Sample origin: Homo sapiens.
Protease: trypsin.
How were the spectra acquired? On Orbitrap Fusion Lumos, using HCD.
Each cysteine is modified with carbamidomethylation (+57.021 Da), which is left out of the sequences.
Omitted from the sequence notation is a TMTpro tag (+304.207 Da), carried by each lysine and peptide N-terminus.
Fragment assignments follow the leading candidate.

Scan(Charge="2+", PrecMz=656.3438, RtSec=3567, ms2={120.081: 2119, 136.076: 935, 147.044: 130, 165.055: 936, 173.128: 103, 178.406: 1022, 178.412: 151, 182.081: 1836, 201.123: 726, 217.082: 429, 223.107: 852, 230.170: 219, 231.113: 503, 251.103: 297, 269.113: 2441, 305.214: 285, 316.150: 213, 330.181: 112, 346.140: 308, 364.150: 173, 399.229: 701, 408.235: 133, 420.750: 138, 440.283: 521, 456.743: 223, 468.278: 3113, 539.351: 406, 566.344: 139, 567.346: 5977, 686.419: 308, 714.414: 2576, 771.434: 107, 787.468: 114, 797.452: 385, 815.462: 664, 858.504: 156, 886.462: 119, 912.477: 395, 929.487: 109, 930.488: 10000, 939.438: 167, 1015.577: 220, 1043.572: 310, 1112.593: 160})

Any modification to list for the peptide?
No, none.

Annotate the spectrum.
ion	m/z
Imm-F	120.08
Imm-Y	136.08
int(IS-CO)	173.13
y1	182.08
int(IS)	201.12
int(TD)	217.08
y2-H2O	251.10
y2	269.11
whole tag	305.21
int(DIS)	316.15
int(FTD-H2O)	346.14
int(FTD)	364.15
a1	440.28
b1	468.28
a2	539.35
b2	567.35
a3	686.42
b3	714.41
a4	787.47
b4-H2O	797.45
b4	815.46
b5-H2O	912.48
b5	930.49
a6	1015.58
b6	1043.57
b7-H2O	1112.59

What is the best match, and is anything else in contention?
YVFTDISY
Conf.: high

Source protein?
Small ribosomal subunit protein mS22 (MRPS22, P82650), residues 156 to 163.